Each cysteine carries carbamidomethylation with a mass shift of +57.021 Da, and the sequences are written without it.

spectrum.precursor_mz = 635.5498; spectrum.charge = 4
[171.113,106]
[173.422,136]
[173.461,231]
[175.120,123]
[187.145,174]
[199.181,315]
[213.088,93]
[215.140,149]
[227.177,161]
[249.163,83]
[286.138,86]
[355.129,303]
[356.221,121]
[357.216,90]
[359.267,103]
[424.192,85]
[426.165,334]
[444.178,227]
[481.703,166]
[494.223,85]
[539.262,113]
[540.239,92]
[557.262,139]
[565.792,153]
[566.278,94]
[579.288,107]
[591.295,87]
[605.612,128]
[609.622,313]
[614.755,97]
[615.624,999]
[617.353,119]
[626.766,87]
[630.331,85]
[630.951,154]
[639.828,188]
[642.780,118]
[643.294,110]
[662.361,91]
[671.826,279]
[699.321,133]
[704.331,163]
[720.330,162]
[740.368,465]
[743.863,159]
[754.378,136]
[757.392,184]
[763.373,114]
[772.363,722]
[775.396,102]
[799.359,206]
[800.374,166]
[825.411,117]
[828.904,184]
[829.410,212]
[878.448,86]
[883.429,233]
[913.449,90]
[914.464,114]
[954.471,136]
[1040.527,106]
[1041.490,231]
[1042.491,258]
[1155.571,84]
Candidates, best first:
  EENAIYYLGGSPDSEHM[Oxidation]RDVLK [0.90]
Modifications: oxidation on M17 | Molecular formula: C109H167N29O39S | Precursor mass error: +0.2 ppm | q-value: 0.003 | Organism: Fusobacterium nucleatum
Peak identities: 355.129 -> b3-18, 359.267 -> y3, 426.165 -> b4-18, 444.178 -> b4, 540.239 -> b5-17, 557.262 -> b5, 565.792 -> y9^2, 639.828 -> y11-64^2, 671.826 -> y11^2, 720.330 -> b6, 740.368 -> y14-64^2, 743.863 -> y13^2, 763.373 -> y14-18^2, 772.363 -> y14^2, 828.904 -> y15^2, 829.410 -> y15^2 iso1

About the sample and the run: Organism(s): Fusobacterium nucleatum subsp. nucleatum ATCC 23726. Sample details: strain: ATCC 23726. Proteins were subjected to digestion with trypsin. Data were collected with HCD fragmentation on Orbitrap Fusion.